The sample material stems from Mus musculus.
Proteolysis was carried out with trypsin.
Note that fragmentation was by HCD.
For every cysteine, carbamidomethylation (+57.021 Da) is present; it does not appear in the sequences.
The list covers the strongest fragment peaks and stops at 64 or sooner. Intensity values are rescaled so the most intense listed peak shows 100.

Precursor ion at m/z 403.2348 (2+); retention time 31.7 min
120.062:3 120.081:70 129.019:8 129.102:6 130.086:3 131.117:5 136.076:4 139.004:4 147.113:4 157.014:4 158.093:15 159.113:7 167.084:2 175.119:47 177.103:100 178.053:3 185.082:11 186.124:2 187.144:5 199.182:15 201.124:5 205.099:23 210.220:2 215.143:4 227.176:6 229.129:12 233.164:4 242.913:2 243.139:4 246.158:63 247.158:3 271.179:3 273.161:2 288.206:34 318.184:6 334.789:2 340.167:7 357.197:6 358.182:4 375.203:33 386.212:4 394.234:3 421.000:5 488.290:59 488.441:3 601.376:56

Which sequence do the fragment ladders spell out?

Since the precursor at m/z 403.2348 has charge 2+, its neutral mass is 804.455 Da.

y series, read from the C-terminus, starting from water plus a proton (19.018):
y1 175.119: +156.101 = R
y2 246.158: +71.039 = A
y3 375.203: +129.045 = E
y4 488.290: +113.087 = L/I
y5 601.376: +113.086 = L/I
MH+ minus the last y ion: 204.09 = possibly F + G

For the b series, read from the N-terminus and start from a proton (1.007):
b2 205.099: +204.092 = possibly F + G
b3 318.184: +113.085 = L/I

These singly charged ions give only part of the sequence: (204.092 Da)LLEAR. L stands for leucine or isoleucine, which have the same mass.

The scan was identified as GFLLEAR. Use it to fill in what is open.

Gap 204.092 -> GF (204.090)
Calculated mass 804.449 Da; observed 804.455 Da.

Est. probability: 99%
Interpreted peaks: 120.081 [immonium F] | 158.093 [y1-17] | 175.119 [y1] | 177.103 [a2] | 199.182 [LL-28 internal] | 205.099 [b2] | 227.176 [LL internal] | 229.129 [y2-17] | 246.158 [y2] | 318.184 [b3] | 375.203 [y3] | 394.234 [precursor-18^2] | 488.290 [y4] | 601.376 [y5]